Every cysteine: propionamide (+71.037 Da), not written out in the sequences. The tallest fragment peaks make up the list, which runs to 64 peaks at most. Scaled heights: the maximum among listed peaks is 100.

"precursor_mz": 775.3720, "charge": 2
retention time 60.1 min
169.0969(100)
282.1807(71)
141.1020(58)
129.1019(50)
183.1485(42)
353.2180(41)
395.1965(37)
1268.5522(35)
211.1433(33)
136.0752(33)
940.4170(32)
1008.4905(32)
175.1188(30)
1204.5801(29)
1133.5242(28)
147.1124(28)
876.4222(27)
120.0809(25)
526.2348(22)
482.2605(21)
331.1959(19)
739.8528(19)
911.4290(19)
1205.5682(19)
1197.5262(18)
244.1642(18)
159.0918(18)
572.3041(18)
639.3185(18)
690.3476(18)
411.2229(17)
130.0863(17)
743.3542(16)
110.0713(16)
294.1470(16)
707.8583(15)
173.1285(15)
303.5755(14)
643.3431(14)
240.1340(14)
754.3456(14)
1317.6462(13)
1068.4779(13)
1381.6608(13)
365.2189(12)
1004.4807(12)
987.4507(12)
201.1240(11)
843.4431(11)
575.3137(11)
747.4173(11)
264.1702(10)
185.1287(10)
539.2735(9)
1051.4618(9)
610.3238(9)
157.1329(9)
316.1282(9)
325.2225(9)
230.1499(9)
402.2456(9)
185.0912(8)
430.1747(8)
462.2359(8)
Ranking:
- APLAEQWDLMTM(+15.99)K | 0.99
Elemental formula: C68H108N16O21S2
Calculated mass: 1548.7316 Da
Matched intensity: 70%
Cleavages seen: 12 of 12
Protein match: Amine oxidase [flavin-containing] B (MAOB, P56560)
Taxon: Bos taurus
Fragment ions: 169.0969 b2, 282.1807 b3, 141.1020 a2, 129.1019 y1-H2O, 183.1485 internal PL-CO, 353.2180 b4, 395.1965 y3, 1268.5522 y10, 211.1433 internal PL, 940.4170 y7, 1133.5242 y9-CH4SO, 147.1124 y1, 876.4222 y7-CH4SO, 526.2348 y4, 482.2605 b5, 331.1959 y3-CH4SO, 739.8528 y12++, 911.4290 b8, 1197.5262 y9, 159.0918 immonium W, 639.3185 y5, 690.3476 y6-CH4SO, 411.2229 internal PLAE, 130.0863 y1-NH3, 294.1470 y2, 707.8583 y12-CH4SO++, 754.3456 y6, 1317.6462 y11-CH4SO, 1068.4779 y8, 1004.4807 y8-CH4SO, 264.1702 b3-H2O, 185.1287 internal LA, 1051.4618 y8-NH3, 610.3238 b6, 157.1329 internal LA-CO, 325.2225 a4, 230.1499 y2-CH4SO, 430.1747 internal QWD, 462.2359 y4-CH4SO

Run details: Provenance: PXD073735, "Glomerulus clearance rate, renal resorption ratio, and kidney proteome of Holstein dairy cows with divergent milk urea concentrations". The sample material stems from Bos taurus. Digestion protease: trypsin. The instrument in this experiment was Q Exactive HF.